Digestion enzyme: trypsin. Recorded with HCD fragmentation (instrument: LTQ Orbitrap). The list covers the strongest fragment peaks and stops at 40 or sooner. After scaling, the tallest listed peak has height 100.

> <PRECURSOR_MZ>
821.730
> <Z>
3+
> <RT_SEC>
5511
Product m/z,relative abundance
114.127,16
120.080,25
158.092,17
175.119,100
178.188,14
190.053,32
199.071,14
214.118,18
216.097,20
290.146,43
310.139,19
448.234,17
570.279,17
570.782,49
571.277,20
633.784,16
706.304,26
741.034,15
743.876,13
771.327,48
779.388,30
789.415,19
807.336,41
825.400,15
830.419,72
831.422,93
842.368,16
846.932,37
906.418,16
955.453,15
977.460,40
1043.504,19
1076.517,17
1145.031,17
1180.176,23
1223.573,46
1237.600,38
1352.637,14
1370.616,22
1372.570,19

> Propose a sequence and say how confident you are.
[+42.0106]-AEERQDALREFVAVTGTEEDR
Estimated confidence: confident

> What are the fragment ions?
175.119 -> y1 | 771.327 -> b6 | 1223.573 -> y11 | 290.146 -> y2 | 807.336 -> y7 | 977.460 -> y9 | 846.932 -> y15^2 | 779.388 -> b13^2 | 706.304 -> y6 | 120.080 -> F immonium | 1370.616 -> b11-NH3 | 158.092 -> y1-NH3 | 1145.031 -> b20^2 | 1076.517 -> y10 | 842.368 -> b7 | 906.418 -> y8 | 955.453 -> b8 | 741.034 -> y19^3 | 1352.637 -> y12 | 743.876 -> b12^2